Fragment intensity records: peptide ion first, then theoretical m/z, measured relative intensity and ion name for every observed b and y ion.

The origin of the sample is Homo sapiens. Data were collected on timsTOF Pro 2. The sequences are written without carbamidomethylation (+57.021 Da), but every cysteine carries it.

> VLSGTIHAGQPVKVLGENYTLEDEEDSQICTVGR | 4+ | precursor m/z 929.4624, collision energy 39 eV
213.160   126 b2, 232.140   999 y2, 300.192   568 b3, 417.219   558 y7²⁺, 432.257   400 y4, 460.735   126 y8²⁺, 531.291   105 b11²⁺, 580.825   231 b12²⁺, 592.287   715 y5, 644.872   473 b13²⁺,
694.406   579 b14²⁺, 704.804   252 y12²⁺, 705.371   326 y6, 708.404   547 b7, 779.441   452 b8, 779.459   137 b16²⁺, 833.430   442 y7, 920.462   273 y8, 982.534   536 b19²⁺, 1033.057   116 b20²⁺,
1035.489   368 y9, 1089.599   442 b21²⁺, 1154.121   610 b22²⁺, 1160.642   337 b12, 1164.531   315 y10, 1211.634   252 b23²⁺, 1293.574   126 y11, 1327.634   347 y23²⁺, 1340.677   252 b25²⁺, 1398.190   410 b26²⁺,
1408.601   242 y12, 1441.706   484 b27²⁺, 1505.736   252 b28²⁺, 1537.643   105 y13

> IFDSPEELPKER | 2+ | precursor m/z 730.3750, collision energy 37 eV
261.160   999 b2, 304.162   379 y2, 376.187   590 b3, 463.219   651 b4, 529.309   636 y4, 560.271   741 b5, 642.393   394 y5, 689.314   318 b6, 771.436   863 y6, 818.357   999 b7,
900.479   197 y7, 931.441   318 b8, 997.531   530 y8, 1084.563   166 y9, 1199.590   757 y10, 1346.659   151 y11

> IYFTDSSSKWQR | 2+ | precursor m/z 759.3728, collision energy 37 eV
277.155   208 b2, 424.223   437 b3, 489.257   541 y3, 704.384   978 y5, 791.416   999 y6, 878.448   208 y7, 993.475   479 y8, 1094.522   458 y9, 1215.568   208 b10, 1241.591   437 y10,
1343.627   270 b11

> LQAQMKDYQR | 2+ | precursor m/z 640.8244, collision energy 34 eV
242.150   455 b2, 313.187   326 b3, 441.246   156 b4, 466.241   809 y3, 581.268   999 y4, 709.363   292 y5, 840.403   401 y6, 968.462   408 y7, 1039.499   849 y8, 1167.557   68 y9

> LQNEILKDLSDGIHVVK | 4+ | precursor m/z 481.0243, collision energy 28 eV
326.711   815 y6²⁺, 345.250   169 y3, 356.193   938 b3, 427.740   938 y8²⁺, 482.309   830 y4, 605.843   999 y11²⁺, 652.414   938 y6, 662.385   661 y12²⁺, 767.441   707 y7, 854.473   184 y8,
1082.584   215 y10, 1323.763   154 y12